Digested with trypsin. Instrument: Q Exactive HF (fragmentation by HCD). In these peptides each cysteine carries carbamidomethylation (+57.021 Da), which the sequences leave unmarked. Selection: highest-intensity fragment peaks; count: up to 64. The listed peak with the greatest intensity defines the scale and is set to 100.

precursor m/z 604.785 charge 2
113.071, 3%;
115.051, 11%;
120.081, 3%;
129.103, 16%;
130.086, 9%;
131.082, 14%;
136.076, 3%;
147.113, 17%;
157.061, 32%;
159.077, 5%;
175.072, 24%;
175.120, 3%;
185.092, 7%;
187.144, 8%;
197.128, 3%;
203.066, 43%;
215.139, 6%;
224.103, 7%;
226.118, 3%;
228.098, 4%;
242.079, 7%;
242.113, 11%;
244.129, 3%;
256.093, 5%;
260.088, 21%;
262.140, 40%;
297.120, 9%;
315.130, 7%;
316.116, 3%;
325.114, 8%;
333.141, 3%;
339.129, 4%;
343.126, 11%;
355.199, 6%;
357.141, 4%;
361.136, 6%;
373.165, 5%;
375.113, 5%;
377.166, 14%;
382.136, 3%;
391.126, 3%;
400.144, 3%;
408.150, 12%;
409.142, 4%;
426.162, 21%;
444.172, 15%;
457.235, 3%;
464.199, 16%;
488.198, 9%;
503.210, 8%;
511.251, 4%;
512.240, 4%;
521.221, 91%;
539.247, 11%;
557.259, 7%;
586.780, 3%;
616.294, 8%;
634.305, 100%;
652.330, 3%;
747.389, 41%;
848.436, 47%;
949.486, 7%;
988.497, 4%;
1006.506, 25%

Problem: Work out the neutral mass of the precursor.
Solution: With 1.00728 as the proton mass, (m/z − 1.00728) × 2 = 1207.555 Da.

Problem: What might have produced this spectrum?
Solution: SDGTTILGSDDK
Match confidence: very high, 99%
Could also be: none in contention

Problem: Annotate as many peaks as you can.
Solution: {"y1": 147.113, "y2": 262.140, "y3": 377.166, "y4": 464.199, "y5": 521.221, "y6": 634.305, "y7": 747.389, "y8": 848.436, "y9": 949.486, "y10": 1006.506, "b2": 203.066, "b3": 260.088, "b4": 361.136, "y1-18": 129.103, "y1-17": 130.086, "y2-18": 244.129, "y5-18": 503.210, "y6-18": 616.294, "y10-18": 988.497, "b3-18": 242.079, "b4-18": 343.126, "b5-18": 444.172, "b6-18": 557.259, "a2": 175.072, "a4": 333.141, "internal GT-28": 131.082, "internal GT": 159.077, "internal TI-28": 187.144, "internal TI-18": 197.128, "internal TI": 215.139, "internal GSDD": 375.113}